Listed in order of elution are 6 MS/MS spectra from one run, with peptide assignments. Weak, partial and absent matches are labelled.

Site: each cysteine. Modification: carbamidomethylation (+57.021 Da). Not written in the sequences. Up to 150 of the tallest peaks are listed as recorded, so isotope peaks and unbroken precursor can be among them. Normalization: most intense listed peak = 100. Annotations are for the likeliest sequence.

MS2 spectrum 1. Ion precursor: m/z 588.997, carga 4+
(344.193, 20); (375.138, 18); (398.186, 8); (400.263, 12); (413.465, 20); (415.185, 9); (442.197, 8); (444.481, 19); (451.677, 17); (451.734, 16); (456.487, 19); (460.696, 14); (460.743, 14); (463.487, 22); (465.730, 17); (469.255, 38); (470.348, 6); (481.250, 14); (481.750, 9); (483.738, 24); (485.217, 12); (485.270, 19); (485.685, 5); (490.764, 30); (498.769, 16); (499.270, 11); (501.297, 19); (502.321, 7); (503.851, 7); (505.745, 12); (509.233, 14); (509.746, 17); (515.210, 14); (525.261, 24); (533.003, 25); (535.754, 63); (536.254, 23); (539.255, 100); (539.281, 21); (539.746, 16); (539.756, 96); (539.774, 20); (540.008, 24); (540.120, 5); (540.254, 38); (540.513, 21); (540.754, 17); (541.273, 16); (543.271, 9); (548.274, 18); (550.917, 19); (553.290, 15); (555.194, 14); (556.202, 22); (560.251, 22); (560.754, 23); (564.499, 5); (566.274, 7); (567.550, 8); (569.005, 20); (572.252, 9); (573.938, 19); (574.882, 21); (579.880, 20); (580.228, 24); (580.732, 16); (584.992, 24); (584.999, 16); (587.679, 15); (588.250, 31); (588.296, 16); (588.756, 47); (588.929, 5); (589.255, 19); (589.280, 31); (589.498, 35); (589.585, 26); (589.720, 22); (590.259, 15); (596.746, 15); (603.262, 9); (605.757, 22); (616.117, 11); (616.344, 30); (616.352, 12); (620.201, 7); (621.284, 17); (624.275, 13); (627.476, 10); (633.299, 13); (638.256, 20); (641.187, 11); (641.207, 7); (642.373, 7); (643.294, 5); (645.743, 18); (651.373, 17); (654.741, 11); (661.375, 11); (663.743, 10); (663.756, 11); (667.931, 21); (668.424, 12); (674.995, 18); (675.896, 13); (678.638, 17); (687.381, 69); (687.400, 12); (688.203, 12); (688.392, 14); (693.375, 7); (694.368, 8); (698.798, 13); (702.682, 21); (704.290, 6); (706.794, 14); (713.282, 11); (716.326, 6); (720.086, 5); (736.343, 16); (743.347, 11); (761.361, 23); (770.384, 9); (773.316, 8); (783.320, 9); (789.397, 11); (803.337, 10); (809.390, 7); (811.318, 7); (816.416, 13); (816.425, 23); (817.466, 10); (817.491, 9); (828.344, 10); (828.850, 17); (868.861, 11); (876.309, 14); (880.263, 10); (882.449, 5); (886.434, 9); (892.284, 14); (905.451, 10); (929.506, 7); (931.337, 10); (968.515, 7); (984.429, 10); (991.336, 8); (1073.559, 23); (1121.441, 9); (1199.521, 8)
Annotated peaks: 344.193 y6²⁺, 400.263 y3, 456.487 b12³⁺, 556.202 b15³⁺, 564.499 precursor-H3PO4⁴⁺, 579.880 b16³⁺, 603.262 b6-H2O, 616.344 y5, 663.743 b13-H3PO4²⁺, 687.381 y6, 816.425 y7, 929.506 y8, 968.515 y9-H2O, 1073.559 y10
Putative peptide: HSTASHSS[Phospho]S[Phospho]HTSGIEADTKPR
Reliability: 10%
Not ruled out: HSTASHS[Phospho]S[Phospho]SHTSGIEADTKPR (10%); HSTASHS[Phospho]SS[Phospho]HTSGIEADTKPR (10%); HS[Phospho]TASHSS[Phospho]SHTSGIEADTKPR (10%)
Neutral mass: 2351.959 Da

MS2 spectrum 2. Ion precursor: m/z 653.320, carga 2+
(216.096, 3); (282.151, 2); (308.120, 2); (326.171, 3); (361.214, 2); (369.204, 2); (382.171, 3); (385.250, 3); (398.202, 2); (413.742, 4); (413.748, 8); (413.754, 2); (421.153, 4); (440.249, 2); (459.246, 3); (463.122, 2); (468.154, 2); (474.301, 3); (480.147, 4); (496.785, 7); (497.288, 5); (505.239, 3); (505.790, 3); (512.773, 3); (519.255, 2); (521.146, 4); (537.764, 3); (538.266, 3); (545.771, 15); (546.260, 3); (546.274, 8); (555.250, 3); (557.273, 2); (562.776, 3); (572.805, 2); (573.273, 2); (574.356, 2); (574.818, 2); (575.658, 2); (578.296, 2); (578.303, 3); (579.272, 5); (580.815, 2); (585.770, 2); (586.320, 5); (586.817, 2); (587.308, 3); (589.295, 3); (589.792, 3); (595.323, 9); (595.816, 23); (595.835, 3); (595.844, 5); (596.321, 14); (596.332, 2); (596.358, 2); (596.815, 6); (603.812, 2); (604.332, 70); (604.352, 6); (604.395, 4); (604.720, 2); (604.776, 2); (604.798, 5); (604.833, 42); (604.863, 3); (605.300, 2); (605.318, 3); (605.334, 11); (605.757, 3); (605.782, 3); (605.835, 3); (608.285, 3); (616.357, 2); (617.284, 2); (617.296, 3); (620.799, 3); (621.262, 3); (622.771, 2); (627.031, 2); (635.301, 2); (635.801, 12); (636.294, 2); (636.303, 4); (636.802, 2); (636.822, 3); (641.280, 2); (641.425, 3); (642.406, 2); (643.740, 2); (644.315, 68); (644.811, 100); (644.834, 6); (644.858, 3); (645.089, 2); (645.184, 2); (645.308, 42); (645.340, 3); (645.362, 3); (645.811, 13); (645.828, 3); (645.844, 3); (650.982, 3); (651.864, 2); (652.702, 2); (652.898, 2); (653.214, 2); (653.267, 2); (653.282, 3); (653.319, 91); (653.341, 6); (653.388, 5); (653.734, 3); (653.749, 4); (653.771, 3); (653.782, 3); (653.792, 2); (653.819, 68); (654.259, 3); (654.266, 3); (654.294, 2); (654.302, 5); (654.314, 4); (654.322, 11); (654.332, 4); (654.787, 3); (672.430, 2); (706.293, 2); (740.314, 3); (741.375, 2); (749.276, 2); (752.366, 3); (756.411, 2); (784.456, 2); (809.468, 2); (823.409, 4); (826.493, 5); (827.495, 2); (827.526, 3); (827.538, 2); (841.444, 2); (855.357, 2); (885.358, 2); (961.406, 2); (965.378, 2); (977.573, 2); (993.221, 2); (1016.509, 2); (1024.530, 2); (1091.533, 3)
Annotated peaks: 216.096 b2, 382.171 b4-H3PO4, 385.250 y3, 413.748 y7²⁺, 463.122 b4-NH3, 480.147 b4, 496.785 y9-H3PO4²⁺, 497.288 y9-H3PO4²⁺ iso1, 545.771 y9²⁺, 546.274 y9²⁺ iso1, 589.295 y10²⁺, 589.792 y10²⁺ iso1, 604.332 precursor-H3PO4²⁺, 642.406 y5, 644.315 precursor-H2O²⁺, 644.811 precursor-NH3²⁺, 653.319 precursor²⁺, 706.293 int. PS[Phospho]PSTR, 809.468 y7-NH3, 823.409 b8-H3PO4, 826.493 y7, 827.495 y7 iso1
Putative peptide: QSPS[Phospho]PSTRPIR
Reliability: 99%
Modified residues: phosphorylation on S4; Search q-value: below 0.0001; Neutral mass: 1304.625 Da

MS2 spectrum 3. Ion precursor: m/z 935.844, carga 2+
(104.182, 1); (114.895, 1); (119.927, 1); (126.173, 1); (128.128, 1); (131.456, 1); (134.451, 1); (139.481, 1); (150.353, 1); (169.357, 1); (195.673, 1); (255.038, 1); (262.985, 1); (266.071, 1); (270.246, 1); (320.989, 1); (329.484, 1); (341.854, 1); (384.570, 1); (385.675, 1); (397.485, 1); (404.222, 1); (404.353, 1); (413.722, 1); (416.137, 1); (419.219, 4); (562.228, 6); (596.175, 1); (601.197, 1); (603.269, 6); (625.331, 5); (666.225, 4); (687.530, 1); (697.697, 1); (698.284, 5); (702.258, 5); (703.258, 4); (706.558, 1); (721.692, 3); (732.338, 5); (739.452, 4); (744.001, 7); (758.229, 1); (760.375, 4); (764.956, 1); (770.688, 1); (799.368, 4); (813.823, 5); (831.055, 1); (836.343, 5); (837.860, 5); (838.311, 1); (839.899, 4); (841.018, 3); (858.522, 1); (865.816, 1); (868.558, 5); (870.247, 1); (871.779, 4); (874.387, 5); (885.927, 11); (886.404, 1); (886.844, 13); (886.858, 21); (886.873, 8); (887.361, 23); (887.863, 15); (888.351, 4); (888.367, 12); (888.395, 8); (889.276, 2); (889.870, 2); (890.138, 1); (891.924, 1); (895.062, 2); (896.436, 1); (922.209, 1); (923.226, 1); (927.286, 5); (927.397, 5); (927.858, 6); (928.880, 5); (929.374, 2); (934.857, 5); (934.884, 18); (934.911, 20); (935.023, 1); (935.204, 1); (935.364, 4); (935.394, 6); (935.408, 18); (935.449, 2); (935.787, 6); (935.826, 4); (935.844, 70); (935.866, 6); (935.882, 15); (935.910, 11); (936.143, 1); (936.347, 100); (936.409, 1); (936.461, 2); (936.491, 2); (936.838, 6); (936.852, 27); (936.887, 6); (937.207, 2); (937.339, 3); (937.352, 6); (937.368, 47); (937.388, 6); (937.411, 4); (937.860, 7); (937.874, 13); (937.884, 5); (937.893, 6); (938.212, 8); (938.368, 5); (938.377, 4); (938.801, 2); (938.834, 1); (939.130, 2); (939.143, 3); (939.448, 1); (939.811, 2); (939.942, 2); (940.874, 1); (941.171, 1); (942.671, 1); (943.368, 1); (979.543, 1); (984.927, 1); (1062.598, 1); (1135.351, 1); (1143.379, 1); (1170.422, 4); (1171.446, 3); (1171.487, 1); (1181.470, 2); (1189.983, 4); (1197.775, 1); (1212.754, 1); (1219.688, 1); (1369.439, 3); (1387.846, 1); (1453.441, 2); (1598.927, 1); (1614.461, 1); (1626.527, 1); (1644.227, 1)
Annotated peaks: 419.219 y4, 603.269 y6-H3PO4, 874.387 b7, 886.858 precursor-H3PO4²⁺, 887.361 precursor-H3PO4²⁺ iso1, 887.863 precursor-H3PO4²⁺ iso2, 888.367 precursor-H3PO4²⁺ iso3, 935.844 precursor²⁺, 1143.379 y10-H3PO4, 1170.422 b9, 1369.439 y11
Putative peptide: [Gln->pyro-Glu]-QINYKEDS[Phospho]ES[Phospho]DGSQK
Reliability: 85%
Not ruled out: [Gln->pyro-Glu]-QINYKEDS[Phospho]ESDGS[Phospho]QK (5%)
Modified residues: cyclisation to pyroglutamate on the N-terminus, phosphorylation on S8 and phosphorylation on S10; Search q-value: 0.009; Neutral mass: 1869.673 Da

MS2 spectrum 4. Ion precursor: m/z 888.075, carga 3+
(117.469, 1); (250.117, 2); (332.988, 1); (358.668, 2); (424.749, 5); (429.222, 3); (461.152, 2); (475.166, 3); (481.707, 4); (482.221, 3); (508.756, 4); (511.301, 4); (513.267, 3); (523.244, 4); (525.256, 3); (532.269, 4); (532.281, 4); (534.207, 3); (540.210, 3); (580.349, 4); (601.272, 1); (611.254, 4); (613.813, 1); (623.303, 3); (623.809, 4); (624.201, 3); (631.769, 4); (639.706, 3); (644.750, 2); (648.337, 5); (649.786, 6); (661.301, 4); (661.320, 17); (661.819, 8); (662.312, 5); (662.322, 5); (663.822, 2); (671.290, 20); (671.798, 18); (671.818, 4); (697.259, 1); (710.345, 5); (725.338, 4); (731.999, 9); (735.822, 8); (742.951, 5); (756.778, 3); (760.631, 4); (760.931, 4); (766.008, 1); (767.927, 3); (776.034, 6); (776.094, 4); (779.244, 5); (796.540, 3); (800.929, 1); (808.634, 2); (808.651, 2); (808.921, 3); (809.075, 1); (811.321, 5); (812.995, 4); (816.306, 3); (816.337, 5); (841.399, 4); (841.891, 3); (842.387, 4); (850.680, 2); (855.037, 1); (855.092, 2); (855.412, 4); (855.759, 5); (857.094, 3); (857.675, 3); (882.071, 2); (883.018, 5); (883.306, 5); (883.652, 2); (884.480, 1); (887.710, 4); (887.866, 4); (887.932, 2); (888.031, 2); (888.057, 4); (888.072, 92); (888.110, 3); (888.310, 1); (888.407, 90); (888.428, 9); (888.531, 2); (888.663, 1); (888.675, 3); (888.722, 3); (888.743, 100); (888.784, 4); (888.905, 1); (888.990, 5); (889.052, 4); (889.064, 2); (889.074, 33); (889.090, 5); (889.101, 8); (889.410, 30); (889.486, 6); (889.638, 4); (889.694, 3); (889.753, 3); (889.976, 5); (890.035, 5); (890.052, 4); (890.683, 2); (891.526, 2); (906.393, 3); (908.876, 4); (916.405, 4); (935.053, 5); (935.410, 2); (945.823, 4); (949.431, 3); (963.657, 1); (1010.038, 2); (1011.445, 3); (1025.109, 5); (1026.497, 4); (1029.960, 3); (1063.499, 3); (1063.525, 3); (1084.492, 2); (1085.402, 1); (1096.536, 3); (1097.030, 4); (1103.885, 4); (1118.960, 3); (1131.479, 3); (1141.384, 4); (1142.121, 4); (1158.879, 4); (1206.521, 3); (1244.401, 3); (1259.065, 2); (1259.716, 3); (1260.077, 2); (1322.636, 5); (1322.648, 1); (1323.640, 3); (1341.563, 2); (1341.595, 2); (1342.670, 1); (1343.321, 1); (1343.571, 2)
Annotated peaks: 475.166 int. SEEE, 513.267 y5-H3PO4, 532.269 b9²⁺, 540.210 y4, 611.254 y5, 661.320 b11²⁺, 661.819 b11²⁺ iso1, 662.322 b11²⁺ iso2, 671.290 y12²⁺, 671.798 y12²⁺ iso1, 735.822 y13²⁺, 842.387 y22³⁺, 855.412 precursor-H3PO4³⁺, 882.071 precursor-H2O³⁺, 888.072 precursor³⁺, 888.407 precursor³⁺ iso1, 1026.497 b18²⁺, 1063.525 b9, 1084.492 y10, 1206.521 y21²⁺, 1341.563 y12
Putative peptide: HIKEEPLSEEEPCTSTAIAS[Phospho]PEK
Reliability: 80%
Neutral mass: 2661.203 Da

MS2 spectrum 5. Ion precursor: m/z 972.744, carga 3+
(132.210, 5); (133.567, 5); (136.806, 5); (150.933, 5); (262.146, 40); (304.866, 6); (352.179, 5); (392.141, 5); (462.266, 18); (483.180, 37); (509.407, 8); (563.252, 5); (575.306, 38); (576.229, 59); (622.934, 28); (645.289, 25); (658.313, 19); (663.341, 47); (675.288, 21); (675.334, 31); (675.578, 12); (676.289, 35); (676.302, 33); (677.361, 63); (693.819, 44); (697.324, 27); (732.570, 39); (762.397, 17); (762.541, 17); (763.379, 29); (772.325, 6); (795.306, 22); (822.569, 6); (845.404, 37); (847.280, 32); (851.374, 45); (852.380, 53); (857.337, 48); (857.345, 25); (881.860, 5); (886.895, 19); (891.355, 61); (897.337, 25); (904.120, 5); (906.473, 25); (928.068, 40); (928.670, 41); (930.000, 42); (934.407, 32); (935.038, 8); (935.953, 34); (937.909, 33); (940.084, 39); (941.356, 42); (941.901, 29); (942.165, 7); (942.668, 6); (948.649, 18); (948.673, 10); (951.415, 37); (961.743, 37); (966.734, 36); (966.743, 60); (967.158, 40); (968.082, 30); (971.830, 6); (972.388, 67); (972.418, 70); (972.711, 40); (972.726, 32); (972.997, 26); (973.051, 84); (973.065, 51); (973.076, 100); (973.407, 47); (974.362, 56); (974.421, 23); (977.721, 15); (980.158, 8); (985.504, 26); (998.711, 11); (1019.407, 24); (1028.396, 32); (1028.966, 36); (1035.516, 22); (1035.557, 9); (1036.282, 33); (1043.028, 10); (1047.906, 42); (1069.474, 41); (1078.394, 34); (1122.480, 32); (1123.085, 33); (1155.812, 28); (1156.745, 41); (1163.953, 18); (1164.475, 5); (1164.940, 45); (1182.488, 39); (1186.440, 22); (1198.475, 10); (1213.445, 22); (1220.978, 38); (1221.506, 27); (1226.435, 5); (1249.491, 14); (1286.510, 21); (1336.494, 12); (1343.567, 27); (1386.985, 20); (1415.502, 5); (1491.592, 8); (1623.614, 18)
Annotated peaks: 262.146 y2, 462.266 y4, 576.229 b6, 675.288 b7, 675.334 y12²⁺, 677.361 y6, 845.404 y16-H3PO4²⁺, 906.473 y8, 937.909 y17²⁺, 940.084 precursor-H3PO4³⁺, 966.743 precursor-H2O³⁺, 1028.966 y19-H2O²⁺, 1035.516 y9, 1198.475 b12-H2O
Putative peptide: SQSSEGVS[Phospho]SLSSS[Phospho]PSNSLETQSQSLSR
Reliability: 15%
Not ruled out: SQSSEGVSS[Phospho]LSSS[Phospho]PSNSLETQSQSLSR (15%); SQSSEGVS[Phospho]SLSS[Phospho]SPSNSLETQSQSLSR (5%); SQSSEGVS[Phospho]SLSSSPSNS[Phospho]LETQSQSLSR (5%)
Neutral mass: 2915.210 Da

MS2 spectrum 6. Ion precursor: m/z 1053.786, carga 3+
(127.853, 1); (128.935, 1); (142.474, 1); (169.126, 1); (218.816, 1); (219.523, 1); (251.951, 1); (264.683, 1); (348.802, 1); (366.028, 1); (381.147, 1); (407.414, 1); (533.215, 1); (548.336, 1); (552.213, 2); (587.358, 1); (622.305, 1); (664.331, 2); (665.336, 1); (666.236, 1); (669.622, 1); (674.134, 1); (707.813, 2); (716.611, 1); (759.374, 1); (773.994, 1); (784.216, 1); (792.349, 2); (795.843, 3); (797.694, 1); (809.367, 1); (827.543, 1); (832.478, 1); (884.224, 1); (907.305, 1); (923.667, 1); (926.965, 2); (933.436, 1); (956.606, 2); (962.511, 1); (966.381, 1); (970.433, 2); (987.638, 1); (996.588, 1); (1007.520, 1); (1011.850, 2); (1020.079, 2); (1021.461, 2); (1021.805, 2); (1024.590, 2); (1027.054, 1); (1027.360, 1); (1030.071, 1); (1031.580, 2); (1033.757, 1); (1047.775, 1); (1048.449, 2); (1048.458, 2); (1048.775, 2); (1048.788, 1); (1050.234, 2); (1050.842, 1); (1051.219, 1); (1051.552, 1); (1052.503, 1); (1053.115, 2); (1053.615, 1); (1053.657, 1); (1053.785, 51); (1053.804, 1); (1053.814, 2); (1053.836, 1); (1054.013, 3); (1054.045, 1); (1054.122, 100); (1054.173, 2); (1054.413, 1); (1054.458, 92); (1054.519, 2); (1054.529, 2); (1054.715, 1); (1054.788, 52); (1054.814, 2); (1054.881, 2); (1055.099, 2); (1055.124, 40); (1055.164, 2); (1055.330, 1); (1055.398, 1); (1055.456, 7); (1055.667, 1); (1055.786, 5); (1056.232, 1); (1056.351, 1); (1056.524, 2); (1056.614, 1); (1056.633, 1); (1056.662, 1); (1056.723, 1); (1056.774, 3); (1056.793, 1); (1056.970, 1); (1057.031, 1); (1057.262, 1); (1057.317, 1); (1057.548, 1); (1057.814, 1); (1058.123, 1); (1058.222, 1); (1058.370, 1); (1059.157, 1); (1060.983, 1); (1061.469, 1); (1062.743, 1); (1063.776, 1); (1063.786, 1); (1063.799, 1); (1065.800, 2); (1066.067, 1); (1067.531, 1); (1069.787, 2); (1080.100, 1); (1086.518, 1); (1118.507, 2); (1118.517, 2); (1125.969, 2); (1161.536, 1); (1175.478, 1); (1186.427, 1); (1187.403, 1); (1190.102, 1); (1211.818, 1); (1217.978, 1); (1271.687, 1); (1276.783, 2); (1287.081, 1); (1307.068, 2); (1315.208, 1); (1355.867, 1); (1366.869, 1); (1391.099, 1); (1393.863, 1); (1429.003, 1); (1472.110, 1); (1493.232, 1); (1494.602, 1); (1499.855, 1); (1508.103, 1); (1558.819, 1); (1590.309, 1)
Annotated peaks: 622.305 y10²⁺, 666.236 b6, 907.305 b9-H2O, 1047.775 precursor-H2O³⁺, 1053.785 precursor³⁺, 1161.536 y23²⁺, 1186.427 b12, 1391.099 y28²⁺
Putative peptide: YSQGDDDGSSSSGGSSVAGSQSTLFKDS[Phospho]PLR
Reliability: 35%
Not ruled out: YSQGDDDGSSSSGGSSVAGSQS[Phospho]TLFKDSPLR (10%); YSQGDDDGSSSSGGSSVAGSQST[Phospho]LFKDSPLR (5%)
Neutral mass: 3158.336 Da

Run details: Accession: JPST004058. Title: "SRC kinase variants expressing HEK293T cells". Sample from Homo sapiens. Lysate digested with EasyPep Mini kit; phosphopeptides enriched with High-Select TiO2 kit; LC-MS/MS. Sample conditions: strain: HEK293T; material: cell lysate; extract: TiO2 phosphopeptide enrichment; genotype: GFP only (control). Cleaved with trypsin.